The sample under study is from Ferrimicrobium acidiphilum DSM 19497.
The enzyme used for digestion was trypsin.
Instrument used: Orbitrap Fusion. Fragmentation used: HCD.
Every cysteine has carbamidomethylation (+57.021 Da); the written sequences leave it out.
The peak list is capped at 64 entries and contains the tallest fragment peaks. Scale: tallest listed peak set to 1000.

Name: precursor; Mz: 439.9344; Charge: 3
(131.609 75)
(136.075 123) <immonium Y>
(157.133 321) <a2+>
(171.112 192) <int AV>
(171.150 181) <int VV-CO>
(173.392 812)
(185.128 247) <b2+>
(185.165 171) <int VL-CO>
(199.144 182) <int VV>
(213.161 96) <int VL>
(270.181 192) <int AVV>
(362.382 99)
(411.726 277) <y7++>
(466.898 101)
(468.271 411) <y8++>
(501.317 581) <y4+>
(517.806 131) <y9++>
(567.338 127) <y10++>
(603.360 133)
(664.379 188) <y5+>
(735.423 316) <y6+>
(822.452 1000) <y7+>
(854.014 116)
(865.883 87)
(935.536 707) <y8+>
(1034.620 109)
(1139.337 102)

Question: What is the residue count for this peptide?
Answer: It has 12 residues.

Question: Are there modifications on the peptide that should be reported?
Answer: No reportable modification.

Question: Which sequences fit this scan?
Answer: IAVVLSAYPTKR
Posterior probability: 0.99

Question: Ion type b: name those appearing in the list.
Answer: b2.

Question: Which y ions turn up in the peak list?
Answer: y4, y5, y6, y7, y8, y9 and y10.